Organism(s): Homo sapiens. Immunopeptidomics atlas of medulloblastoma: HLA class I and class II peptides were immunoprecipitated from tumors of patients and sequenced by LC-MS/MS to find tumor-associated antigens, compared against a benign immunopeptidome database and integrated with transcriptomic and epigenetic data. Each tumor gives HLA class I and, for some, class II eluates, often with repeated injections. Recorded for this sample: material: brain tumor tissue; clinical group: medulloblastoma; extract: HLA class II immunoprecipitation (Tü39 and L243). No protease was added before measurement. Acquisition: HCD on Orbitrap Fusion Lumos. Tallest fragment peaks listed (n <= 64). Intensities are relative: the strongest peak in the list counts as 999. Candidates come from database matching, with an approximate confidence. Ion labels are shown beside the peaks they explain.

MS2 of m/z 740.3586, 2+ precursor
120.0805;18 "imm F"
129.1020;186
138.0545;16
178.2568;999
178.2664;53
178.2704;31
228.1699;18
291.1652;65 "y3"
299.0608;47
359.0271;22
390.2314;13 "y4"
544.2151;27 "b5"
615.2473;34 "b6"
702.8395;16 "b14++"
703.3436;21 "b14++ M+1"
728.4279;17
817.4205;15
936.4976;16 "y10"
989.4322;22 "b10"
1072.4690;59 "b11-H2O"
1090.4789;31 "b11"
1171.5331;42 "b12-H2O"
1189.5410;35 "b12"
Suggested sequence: DGSFHASSSLTVKSG, very likely, 90%
Calculated mass: 1478.7001 Da
Backbone bonds with an ion: 6 of 14
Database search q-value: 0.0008
Neutral mass: 1478.703 Da
Stretches of unproven order: D1-H5, S7-L10, K13-S14